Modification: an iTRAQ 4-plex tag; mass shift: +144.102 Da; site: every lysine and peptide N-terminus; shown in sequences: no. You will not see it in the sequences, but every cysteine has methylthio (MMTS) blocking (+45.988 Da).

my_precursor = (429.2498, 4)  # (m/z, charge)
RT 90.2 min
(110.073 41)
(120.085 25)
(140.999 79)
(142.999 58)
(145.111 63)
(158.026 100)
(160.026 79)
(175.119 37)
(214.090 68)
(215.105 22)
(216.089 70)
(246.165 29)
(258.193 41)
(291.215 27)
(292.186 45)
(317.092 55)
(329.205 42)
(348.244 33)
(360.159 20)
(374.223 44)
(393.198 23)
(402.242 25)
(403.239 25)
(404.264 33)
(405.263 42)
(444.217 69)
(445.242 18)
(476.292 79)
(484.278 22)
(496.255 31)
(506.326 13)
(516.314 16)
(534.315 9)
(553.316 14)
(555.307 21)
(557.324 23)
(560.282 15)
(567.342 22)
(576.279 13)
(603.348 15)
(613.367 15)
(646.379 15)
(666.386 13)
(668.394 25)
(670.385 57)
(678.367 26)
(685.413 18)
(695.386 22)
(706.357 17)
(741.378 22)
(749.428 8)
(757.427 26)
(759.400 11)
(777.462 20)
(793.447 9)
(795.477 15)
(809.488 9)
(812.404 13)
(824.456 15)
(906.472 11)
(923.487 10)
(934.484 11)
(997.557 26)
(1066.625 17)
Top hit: IFALQGNRGPLVER
ID confidence: secure, 99%
Modifications: only the fixed ones
Chemical formula: C74[13C]3H128N23[15N]O20
Calculated mass: 1712.9808 Da
Precursor error: -6.2 ppm
Intensity explained: 21%
Cleavages seen: 8 of 13
Measured neutral mass: 1712.970 Da
Order not fixed by the main ion series: L4-Q5, G6-R8, L11-E13
Peak assignments: 145.11 (tag ion); 175.12 (y1); 258.19 (b1); 405.26 (b2); 476.29 (b3); 516.31 (y4); 613.37 (y5); 670.39 (y6); 757.43 (b6-NH3); 997.56 (y9)

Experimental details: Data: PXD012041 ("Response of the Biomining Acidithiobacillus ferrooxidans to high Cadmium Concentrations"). The sample is from Acidithiobacillus ferrooxidans ATCC 53993. Experimental condition: strain: ATCC 53993; material: cells; itraq mix: control (114), adapted to 100 mM CdSO4 (115), 60 min shock in 75 mM CdSO4 (116). Cleaved with trypsin. Instrument = TripleTOF 5600.